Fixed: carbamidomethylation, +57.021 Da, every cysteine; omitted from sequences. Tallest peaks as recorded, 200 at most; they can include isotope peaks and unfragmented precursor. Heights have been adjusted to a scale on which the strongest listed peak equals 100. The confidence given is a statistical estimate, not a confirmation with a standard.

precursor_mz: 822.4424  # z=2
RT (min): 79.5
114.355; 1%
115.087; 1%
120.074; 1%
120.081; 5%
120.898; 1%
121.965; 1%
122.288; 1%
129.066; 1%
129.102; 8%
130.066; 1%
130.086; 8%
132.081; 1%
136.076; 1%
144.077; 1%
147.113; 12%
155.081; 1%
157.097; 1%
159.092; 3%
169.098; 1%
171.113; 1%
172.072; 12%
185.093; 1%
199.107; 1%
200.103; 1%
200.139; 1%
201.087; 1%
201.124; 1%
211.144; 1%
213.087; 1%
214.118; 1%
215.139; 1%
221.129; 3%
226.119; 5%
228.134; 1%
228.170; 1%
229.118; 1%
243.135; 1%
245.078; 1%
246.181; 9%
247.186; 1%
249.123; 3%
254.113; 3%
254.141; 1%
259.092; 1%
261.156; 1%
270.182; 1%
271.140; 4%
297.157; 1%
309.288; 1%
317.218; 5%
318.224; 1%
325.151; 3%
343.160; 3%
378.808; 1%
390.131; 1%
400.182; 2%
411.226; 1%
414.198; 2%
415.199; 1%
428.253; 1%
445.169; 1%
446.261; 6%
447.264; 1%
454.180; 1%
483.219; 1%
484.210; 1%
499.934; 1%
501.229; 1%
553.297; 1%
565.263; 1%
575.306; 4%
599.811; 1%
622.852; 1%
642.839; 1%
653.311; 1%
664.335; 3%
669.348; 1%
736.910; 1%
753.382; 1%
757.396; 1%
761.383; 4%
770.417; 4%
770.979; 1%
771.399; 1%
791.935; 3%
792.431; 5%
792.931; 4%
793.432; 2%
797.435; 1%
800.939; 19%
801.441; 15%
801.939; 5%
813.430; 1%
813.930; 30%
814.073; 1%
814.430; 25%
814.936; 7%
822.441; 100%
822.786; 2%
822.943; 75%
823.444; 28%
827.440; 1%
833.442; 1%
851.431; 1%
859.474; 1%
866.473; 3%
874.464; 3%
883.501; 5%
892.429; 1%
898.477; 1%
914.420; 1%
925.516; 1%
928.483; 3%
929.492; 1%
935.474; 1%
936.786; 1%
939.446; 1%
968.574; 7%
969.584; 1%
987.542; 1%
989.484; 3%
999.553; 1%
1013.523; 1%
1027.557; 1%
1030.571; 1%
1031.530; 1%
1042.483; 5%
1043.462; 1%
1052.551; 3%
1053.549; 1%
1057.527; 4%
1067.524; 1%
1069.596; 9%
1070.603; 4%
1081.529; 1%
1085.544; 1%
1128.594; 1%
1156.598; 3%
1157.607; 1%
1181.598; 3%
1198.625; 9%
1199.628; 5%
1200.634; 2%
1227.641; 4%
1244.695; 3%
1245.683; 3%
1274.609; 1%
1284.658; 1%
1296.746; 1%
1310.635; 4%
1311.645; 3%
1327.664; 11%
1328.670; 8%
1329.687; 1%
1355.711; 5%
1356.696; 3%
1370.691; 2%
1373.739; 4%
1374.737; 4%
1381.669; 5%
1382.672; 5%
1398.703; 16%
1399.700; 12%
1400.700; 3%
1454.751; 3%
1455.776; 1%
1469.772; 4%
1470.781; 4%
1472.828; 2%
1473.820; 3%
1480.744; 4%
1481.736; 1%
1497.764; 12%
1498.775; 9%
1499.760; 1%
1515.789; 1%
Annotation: 147.113 y(1), 246.181 y(2), 317.218 y(3), 446.261 y(4), 575.306 y(5), 761.383 y(6), 874.464 y(7), 1030.571 y(8), 1244.695 y(10), 622.852 y(10)^2+, 1373.739 y(11), 736.910 y(12)^2+, 172.072 b(1), 271.140 b(2), 400.182 b(3), 501.229 b(4), 770.417 b(6), 883.501 b(7), 1198.625 b(9), 599.811 b(9)^2+, 1327.664 b(10), 664.335 b(10)^2+, 1398.703 b(11), 1497.764 b(12), 129.102 y(1)-H2O, 130.086 y(1)-NH3, 228.170 y(2)-H2O, 428.253 y(4)-H2O, 1455.776 y(12)-NH3, 254.113 b(2)-NH3, 483.219 b(4)-H2O, 753.382 b(6)-NH3, 866.473 b(7)-NH3, 1052.551 b(8)-NH3, 1181.598 b(9)-NH3, 1310.635 b(10)-NH3, 1381.669 b(11)-NH3, 1480.744 b(12)-NH3, 144.077 a(1), 1469.772 a(12), 813.430 precursor-H2O^2+, 813.930 precursor-NH3^2+, 822.441 precursor^2+, 171.113 int. AV, 201.087 int. EA, 201.124 int. VE-CO, 215.139 int. TL, 229.118 int. VE, 259.092 int. EE, 445.169 int. WEE, 159.092 Imm-W, 247.186 y(2) 13C, 318.224 y(3) 13C, 447.264 y(4) 13C, 814.430 precursor-NH3^2+ 13C, 814.936 precursor-NH3^2+ 13C2, 822.943 precursor^2+ 13C, 823.444 precursor^2+ 13C2, 1053.549 b(8)-NH3 13C, 1199.628 b(9) 13C, 1200.634 b(9) 13C2, 1311.645 b(10)-NH3 13C, 1328.670 b(10) 13C, 1374.737 y(11) 13C, 1382.672 b(11)-NH3 13C, 1399.700 b(11) 13C, 1400.700 b(11) 13C2, 1470.781 a(12) 13C, 1481.736 b(12)-NH3 13C, 1498.775 b(12) 13C
Putative peptide: (carb)-QVETLRLWEEAVK
Posterior probability: 99%
Modified residues: carbamylation on the N-terminus | Molecular formula: C73H118N20O23 | Calculated mass: 1642.8679 Da | Mass error: +1.4 ppm | Share of listed intensity explained: 71% | Protein's organism: Homo sapiens | Neutral mass: 1642.870 Da

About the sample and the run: Organism: Homo sapiens. The sample: strain: U2OS; treatment: untreated; time: 0 h; extract: His10-SUMO-2 conjugate purification (denaturing). Cleavage enzyme: trypsin. Fragmentation type: HCD.